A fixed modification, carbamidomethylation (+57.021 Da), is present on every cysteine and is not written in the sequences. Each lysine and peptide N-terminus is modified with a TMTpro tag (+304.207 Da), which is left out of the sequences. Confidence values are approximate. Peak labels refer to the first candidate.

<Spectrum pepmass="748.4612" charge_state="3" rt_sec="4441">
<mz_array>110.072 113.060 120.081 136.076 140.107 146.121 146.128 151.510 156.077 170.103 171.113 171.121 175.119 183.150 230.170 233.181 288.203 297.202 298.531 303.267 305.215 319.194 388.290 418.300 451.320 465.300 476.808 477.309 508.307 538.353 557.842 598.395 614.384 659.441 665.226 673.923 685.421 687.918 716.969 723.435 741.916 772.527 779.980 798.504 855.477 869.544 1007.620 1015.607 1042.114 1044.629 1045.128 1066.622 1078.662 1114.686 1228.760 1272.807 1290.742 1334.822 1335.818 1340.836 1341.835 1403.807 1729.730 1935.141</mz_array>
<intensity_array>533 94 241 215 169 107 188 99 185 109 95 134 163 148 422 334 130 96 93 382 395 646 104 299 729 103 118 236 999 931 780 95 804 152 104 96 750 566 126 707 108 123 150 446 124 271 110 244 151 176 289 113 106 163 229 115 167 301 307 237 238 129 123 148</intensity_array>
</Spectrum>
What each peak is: {"120.08": "imm(F)", "136.08": "imm(Y)", "305.22": "whole tag", "451.32": "y1", "508.31": "b3++", "538.35": "y2", "557.84": "b4++", "614.38": "b5++", "685.42": "y3", "687.92": "b6++", "723.44": "b7++", "779.98": "b8++", "798.50": "y4", "869.54": "y5", "1015.61": "b3", "1228.76": "y8"}
Best hit: KYDVLFALFSK (prob. 0.99)
Calculated mass: 2242.3547 Da | Error: +3.1 ppm | Share of listed intensity explained: 49% | Neutral mass: 2242.362 Da

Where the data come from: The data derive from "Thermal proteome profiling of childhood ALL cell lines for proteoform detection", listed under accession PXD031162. Organism(s): Homo sapiens. Sample details: material: cells; health: childhood B cell precursor acute lymphoblastic leukemia; extract: soluble protein after heat treatment; fraction: 55. The digest was prepared with trypsin. MS/MS on Q Exactive HF, fragmentation by HCD.